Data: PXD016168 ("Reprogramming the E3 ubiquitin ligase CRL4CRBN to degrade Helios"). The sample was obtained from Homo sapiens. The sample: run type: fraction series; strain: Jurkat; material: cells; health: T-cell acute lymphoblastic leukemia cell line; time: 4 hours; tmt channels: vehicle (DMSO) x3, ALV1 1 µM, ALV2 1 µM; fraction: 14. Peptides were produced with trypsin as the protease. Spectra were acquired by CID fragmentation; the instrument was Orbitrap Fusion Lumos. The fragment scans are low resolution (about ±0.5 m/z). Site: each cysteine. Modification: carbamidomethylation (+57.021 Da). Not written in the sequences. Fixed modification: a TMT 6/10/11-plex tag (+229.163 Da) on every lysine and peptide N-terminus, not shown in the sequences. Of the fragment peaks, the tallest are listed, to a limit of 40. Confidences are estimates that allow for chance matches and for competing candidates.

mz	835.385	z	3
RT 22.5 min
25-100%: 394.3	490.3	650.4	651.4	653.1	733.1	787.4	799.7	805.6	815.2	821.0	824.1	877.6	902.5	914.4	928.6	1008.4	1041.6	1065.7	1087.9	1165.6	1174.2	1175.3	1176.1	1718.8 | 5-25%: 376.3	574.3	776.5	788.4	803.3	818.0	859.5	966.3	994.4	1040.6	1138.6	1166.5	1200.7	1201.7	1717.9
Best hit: TGSVTTTYCCNQDHCNK
Conf.: 99%
Chemical formula: C95[13C]8H164N28[15N]2O36S3
Share of listed intensity explained: 47%
Backbone bonds with an ion: 11 of 16
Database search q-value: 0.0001
Stretches of unproven order: G2-V4, C10-Q12
Ions assigned: 376.3 y1, 394.3 y4^2, 490.3 y2, 574.3 b4, 650.4 y3, 651.4 y3 M+1, 653.1 y8^2, 733.1 y9^2, 776.5 b6, 787.4 y4, 788.4 y4 M+1, 859.5 b7-H2O or b13^2, 877.6 b7, 902.5 y5, 966.3 y13^2, 1008.4 b15^2, 1040.6 b8, 1087.9 y16^2, 1200.7 b9, 1201.7 b9 M+1, 1717.9 b13